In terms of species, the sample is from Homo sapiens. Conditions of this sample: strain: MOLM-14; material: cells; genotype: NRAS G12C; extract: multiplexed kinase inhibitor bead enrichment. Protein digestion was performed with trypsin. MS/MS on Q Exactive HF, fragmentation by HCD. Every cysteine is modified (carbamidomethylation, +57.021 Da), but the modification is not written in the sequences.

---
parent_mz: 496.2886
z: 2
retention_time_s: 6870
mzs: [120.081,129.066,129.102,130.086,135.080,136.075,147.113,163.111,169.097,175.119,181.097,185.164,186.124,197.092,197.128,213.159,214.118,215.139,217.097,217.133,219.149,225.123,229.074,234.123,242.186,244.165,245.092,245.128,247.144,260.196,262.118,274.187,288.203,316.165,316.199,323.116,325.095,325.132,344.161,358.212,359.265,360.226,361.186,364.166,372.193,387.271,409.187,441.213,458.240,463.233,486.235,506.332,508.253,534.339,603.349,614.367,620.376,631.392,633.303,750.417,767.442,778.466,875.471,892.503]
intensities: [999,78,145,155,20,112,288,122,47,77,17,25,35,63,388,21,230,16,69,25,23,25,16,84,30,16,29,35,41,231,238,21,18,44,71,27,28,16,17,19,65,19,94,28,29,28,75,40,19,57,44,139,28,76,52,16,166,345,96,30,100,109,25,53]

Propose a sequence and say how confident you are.
VNFPFLVR
Match confidence: 0.99

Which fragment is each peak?
120.081 (Imm-F), 631.392 (y5), 262.118 (NF internal), 214.118 (b2), 778.466 (y6), 361.186 (b3), 234.123 (NF-CO internal), 175.119 (y1), 534.339 (y4), 316.199 (y5++), 197.092 (b2-NH3), 892.503 (y7), 441.213 (b4-NH3), 186.124 (a2), 245.128 (FP internal), 387.271 (y3), 875.471 (y7-NH3), 217.133 (FP-CO internal), 185.164 (LV-CO internal), 213.159 (LV internal), 274.187 (y2), 358.212 (PFL internal), 458.240 (b4), 360.226 (FLV internal), 344.161 (b3-NH3), 614.367 (y5-NH3)